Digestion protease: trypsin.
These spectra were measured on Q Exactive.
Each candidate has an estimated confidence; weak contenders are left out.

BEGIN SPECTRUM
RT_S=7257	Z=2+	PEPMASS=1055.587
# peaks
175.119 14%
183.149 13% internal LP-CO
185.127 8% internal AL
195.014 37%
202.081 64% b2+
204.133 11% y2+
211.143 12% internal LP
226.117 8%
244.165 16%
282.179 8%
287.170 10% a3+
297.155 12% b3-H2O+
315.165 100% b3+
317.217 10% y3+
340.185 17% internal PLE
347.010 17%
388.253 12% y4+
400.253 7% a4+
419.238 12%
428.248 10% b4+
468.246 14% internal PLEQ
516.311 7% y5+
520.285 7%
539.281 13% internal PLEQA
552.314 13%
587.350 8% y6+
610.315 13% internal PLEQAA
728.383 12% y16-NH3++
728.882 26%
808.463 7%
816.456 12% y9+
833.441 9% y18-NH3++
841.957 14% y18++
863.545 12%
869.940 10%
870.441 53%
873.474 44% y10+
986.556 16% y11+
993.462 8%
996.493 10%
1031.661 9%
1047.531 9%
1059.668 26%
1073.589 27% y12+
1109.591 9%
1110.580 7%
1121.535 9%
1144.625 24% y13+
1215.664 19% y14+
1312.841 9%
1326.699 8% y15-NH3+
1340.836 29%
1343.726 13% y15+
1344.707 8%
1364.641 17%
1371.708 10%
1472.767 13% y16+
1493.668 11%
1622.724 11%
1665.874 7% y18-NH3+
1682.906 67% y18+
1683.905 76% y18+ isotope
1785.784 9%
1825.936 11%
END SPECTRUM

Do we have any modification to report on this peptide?
No modification to report.

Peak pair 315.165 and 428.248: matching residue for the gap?
Observed difference: 113.083. Matching residue: leucine or isoleucine (L/I). Residue mass: 113.084.

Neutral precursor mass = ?
A neutral mass of 2109.159 Da follows from (m/z − 1.00728) × 2.

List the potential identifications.
SNLLPLEQAASLGGTAAQALGK
Assignment confidence: strong

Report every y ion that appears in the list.
y2, y3, y4, y5, y6, y9, y10, y11, y12, y13, y14, y15, y16 and y18.